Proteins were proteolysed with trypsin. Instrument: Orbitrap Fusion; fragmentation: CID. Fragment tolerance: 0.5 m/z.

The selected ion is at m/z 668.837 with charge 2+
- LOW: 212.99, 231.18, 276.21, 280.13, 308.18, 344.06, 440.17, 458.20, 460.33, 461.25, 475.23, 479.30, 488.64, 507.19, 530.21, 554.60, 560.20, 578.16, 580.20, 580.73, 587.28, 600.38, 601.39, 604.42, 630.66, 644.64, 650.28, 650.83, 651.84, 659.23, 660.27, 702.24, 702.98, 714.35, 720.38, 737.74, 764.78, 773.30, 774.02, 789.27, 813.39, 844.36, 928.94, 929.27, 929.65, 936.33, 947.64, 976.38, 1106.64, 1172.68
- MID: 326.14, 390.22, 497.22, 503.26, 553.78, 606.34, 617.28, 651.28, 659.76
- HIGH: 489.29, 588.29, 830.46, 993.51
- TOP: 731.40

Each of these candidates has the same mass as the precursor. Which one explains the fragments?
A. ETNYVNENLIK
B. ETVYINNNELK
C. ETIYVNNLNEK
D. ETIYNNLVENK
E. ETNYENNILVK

Pick C, ETIYVNNLNEK.

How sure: secure, 99%
Fragment assignments:
231.18,b2
276.21,y2
326.14,b3-H2O
344.06,b3
390.22,y3
479.30,a4
489.29,b4-H2O
497.22,y8²⁺
503.26,y4
507.19,b4
553.78,y9²⁺
588.29,b5-H2O
600.38,y5-NH3
604.42,y10²⁺
606.34,b5
617.28,y5
659.76,p-H2O²⁺
702.24,b6-H2O
714.35,y6-NH3
720.38,b6
731.40,y6
813.39,y7-NH3
830.46,y7
947.64,b8
993.51,y8
1106.64,y9
1172.68,b10-H2O